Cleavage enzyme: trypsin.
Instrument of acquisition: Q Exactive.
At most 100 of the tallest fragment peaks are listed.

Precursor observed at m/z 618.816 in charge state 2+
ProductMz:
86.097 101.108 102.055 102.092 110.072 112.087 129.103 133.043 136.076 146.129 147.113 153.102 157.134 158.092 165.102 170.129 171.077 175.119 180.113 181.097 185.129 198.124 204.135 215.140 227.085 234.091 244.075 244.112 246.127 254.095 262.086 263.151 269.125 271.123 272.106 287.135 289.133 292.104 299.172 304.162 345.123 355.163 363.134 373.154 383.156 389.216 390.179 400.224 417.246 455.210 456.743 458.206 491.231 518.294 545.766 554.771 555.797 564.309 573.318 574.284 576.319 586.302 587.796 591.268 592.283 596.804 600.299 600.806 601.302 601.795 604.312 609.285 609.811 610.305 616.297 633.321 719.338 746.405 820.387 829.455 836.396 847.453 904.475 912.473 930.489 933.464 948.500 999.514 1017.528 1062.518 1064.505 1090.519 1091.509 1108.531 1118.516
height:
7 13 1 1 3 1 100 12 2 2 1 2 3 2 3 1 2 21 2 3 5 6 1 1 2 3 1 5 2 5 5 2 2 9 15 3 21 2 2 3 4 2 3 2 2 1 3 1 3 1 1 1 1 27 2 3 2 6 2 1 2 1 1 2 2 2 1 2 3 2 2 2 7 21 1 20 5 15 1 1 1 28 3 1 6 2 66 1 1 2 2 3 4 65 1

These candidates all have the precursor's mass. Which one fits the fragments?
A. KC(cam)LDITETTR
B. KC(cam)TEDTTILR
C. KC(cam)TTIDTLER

C. Match counts for b and y ions: 7 for A, 8 for B and 18 for C.

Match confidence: 99%
Ion assignments:
  86.097 L/I immonium
  101.108 a1
  102.055 E immonium
  112.087 R-NH3 immonium
  133.043 C(cam) immonium
  158.092 y1-NH3
  175.119 y1
  215.140 int. TI
  234.091 int. C(cam)T-CO
  244.075 int. C(cam)T-H2O
  262.086 int. C(cam)T
  271.123 b2-H2O
  272.106 b2-NH3
  287.135 y2-NH3
  289.133 b2
  304.162 y2
  345.123 int. C(cam)TT-H2O
  363.134 int. C(cam)TT
  373.154 b3-NH3
  390.179 b3
  400.224 y3-NH3
  417.246 y3
  491.231 b4
  518.294 y4
  545.766 y9-H2O(2+)
  554.771 y9(2+)
  576.319 a5
  586.302 b5-H2O
  604.312 b5
  609.811 p-H2O(2+)
  610.305 p-NH3(2+)
  616.297 y5-NH3
  633.321 y5
  719.338 b6
  746.405 y6
  820.387 b7
  847.453 y7
  930.489 y8-H2O
  933.464 b8
  948.500 y8
  1062.518 b9
  1090.519 y9-H2O
  1091.509 y9-NH3
  1108.531 y9